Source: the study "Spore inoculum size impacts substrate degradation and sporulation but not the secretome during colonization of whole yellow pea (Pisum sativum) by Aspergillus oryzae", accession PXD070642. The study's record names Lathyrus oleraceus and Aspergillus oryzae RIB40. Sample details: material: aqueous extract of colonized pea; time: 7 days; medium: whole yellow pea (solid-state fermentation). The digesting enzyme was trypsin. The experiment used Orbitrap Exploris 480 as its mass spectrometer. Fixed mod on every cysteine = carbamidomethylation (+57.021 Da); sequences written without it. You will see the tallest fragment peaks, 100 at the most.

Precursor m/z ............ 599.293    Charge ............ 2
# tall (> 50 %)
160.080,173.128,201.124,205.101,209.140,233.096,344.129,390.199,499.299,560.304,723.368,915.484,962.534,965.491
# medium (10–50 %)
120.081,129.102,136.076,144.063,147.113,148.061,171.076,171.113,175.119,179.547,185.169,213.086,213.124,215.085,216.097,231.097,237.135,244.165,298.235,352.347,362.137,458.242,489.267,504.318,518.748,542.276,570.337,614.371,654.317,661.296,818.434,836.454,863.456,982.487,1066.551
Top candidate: MTELYAVGGEK
ID confidence: very high, 99%
Elemental formula: C52H84N12O18S | Matched intensity: 49% | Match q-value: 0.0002 | Protein match: Carboxylic ester hydrolase (AO090701000542, Q2U875) | Location: 464-474 | Organism: Aspergillus oryzae
Fragment ions:
129.102 y1-H2O
136.076 imm(Y)
147.113 y1
171.113 AV internal
205.101 a2
213.086 TE-H2O internal
215.085 b2-H2O
231.097 TE internal
233.096 b2
344.129 b3-H2O
362.137 b3
390.199 y4
489.267 y5
560.304 y6
723.368 y7
818.434 y8-H2O
836.454 y8
965.491 y9
1066.551 y10